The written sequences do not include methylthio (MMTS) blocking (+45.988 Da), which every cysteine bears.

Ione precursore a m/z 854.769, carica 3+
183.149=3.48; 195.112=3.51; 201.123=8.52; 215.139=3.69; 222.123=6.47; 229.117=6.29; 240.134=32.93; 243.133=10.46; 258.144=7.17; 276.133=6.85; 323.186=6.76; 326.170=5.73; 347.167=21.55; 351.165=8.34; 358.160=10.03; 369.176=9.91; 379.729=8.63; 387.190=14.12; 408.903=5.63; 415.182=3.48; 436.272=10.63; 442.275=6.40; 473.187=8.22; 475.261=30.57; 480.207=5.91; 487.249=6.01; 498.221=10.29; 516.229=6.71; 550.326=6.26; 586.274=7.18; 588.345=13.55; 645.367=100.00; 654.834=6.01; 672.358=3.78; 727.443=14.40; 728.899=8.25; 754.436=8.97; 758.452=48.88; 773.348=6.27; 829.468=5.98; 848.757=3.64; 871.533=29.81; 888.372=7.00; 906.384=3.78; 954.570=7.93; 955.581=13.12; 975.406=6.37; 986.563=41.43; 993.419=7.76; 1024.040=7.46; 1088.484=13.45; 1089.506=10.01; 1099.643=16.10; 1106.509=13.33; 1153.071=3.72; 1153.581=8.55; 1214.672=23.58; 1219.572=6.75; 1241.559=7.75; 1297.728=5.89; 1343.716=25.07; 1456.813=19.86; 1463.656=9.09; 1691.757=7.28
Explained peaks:
mz,ion
347.167,y3
475.261,y4
588.345,y5
645.367,y6
323.186,y6^2
758.452,y7
379.729,y7^2
871.533,y8
436.272,y8^2
986.563,y9
1099.643,y10
550.326,y10^2
1214.672,y11
1343.716,y12
672.358,y12^2
1456.813,y13
728.899,y13^2
1024.040,y18^2
1153.071,y20^2
258.144,b2
387.190,b3
516.229,b4
906.384,b7
993.419,b8
1106.509,b9
1219.572,b10
1463.656,b12
1691.757,b14
240.134,b2-H2O
369.176,b3-H2O
498.221,b4-H2O
773.348,b6-H2O
888.372,b7-H2O
975.406,b8-H2O
1088.484,b9-H2O
848.757,precursor-H2O^3
201.123,SI internal
215.139,LE-CO internal
229.117,DL internal
243.133,LE internal
276.133,FQ internal
358.160,LED internal
473.187,EDLD internal
1153.581,y20^2 M+1
Likeliest peptide: EKEEFQDSILEDLDLLGIKGDR
Estimated probability: 0.99
Alternatives: none
Molecular formula: C111H180N28O41
Calculated mass: 2561.2861 Da
Intensity explained: 82%
Bond coverage: 16 of 21
Source protein: Glutamate--tRNA ligase, cytoplasmic (GUS1, P46655)
Protein's organism: Saccharomyces cerevisiae
Neutral mass: 2561.285 Da

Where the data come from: The material is from Saccharomyces cerevisiae. Conditions of this sample: material: whole cell lysate, affinity pulldown eluate; medium: YPD; time: mid-exponential phase. Digestion enzyme: trypsin. Acquisition instrument: Q Exactive.